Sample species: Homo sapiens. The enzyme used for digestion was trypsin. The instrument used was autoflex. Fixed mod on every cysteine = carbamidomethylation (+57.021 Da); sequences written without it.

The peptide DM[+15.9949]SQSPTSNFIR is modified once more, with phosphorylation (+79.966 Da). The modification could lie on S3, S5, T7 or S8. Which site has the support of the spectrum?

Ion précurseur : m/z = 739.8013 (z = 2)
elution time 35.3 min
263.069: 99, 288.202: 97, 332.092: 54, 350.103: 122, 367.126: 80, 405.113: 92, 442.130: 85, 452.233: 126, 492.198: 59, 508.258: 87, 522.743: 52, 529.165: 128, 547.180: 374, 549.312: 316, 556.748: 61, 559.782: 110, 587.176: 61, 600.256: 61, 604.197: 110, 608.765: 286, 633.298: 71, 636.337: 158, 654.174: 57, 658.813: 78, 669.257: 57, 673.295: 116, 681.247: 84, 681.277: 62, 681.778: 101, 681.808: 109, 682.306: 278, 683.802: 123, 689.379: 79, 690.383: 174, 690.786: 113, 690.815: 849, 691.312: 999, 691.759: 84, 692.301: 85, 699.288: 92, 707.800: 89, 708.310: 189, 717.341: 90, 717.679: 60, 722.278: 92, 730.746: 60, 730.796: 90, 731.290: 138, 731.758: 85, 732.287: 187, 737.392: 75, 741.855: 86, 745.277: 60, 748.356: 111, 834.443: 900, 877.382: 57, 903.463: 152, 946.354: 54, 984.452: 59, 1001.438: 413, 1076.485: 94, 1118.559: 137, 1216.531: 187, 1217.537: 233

S5 is the site: DM[+15.9949]SQS[+79.9663]PTSNFIR. The assignment to S5 agrees with b(3) at 350.103 and y(8) at 1001.438, while the assignment to S3 does not. Supporting ion data: y(6) at 737.392 and y(7) at 834.443. Fit: S5, not T7. The ions y(5) at 636.337, y(6) at 737.392 and y(7) at 834.443 fit S5 and not S8.

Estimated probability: 0.99
Peak identities:
m/z 288.202: y(2)
m/z 549.312: y(4)
m/z 636.337: y(5)
m/z 737.392: y(6)
m/z 834.443: y(7)
m/z 1001.438: y(8)
m/z 1216.531: y(10)
m/z 608.765: y(10)²⁺
m/z 263.069: b(2)
m/z 350.103: b(3)
m/z 903.463: y(8)-H3PO4
m/z 452.233: y(8)-H3PO4²⁺
m/z 556.748: y(9)-NH3²⁺
m/z 1118.559: y(10)-H3PO4
m/z 559.782: y(10)-H3PO4²⁺
m/z 600.256: y(10)-NH3²⁺
m/z 633.298: y(11)-H3PO4²⁺
m/z 332.092: b(3)-H2O
m/z 547.180: b(5)-H3PO4
m/z 745.277: b(7)-H3PO4
m/z 946.354: b(9)-H3PO4
m/z 690.815: p-H3PO4²⁺
m/z 707.800: p-CH4SO²⁺
m/z 730.796: p-H2O²⁺
m/z 731.290: p-NH3²⁺
m/z 691.312: p-H3PO4²⁺ 13C
m/z 1217.537: y(10) 13C